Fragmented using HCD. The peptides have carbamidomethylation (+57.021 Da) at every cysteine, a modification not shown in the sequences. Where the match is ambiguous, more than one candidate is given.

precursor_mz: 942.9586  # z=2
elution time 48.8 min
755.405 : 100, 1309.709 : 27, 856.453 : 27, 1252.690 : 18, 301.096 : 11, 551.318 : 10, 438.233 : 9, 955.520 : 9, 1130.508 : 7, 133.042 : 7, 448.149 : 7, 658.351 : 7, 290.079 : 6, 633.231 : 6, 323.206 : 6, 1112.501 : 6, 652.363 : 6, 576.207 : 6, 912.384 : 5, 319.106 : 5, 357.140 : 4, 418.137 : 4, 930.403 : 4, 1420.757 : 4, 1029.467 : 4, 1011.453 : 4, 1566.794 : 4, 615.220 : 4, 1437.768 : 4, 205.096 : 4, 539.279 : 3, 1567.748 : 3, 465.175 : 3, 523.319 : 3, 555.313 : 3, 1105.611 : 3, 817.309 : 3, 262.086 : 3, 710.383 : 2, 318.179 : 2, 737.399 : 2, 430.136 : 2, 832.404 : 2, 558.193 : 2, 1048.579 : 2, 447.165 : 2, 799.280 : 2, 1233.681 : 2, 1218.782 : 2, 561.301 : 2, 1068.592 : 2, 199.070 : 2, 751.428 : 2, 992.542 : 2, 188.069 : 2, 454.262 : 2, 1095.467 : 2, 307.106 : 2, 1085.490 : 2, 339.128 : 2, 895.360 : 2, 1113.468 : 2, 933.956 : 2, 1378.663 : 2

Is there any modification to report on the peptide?
No modifications to list.

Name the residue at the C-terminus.
It is tryptophan (W).

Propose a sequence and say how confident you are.
1) GTCEQGPSIVTPPKDIW (99%)

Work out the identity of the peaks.
755.41 [y(6)]; 1309.71 [y(12)]; 856.45 [y(7)]; 1252.69 [y(11)]; 301.10 [b(3)-H2O]; 551.32 [internal PPKDI]; 438.23 [internal PPKD]; 955.52 [y(8)]; 1130.51 [b(11)]; 133.04 [imm(C(cam))]; 448.15 [b(4)]; 658.35 [y(5)]; 290.08 [internal CE]; 633.23 [b(6)]; 323.21 [internal PPK]; 1112.50 [b(11)-H2O]; 576.21 [b(5)]; 912.38 [b(9)-H2O]; 319.11 [b(3)]; 418.14 [internal CEQ]; 930.40 [b(9)]; 1420.76 [y(13)-NH3]; 1029.47 [b(10)]; 1011.45 [b(10)-H2O]; 1566.79 [y(14)]; 615.22 [b(6)-H2O]; 1437.77 [y(13)]; 205.10 [y(1)]; 1567.75 [b(15)]; 817.31 [b(8)]; 262.09 [internal TC]; 710.38 [y(13)-H2O²⁺]; 318.18 [y(2)]; 737.40 [y(6)-H2O]; 430.14 [b(4)-H2O]; 832.40 [b(16)-NH3²⁺]; 558.19 [b(5)-H2O]; 561.30 [y(4)]; 1068.59 [y(9)]; 454.26 [internal PKDI]; 933.96 [p-H2O²⁺]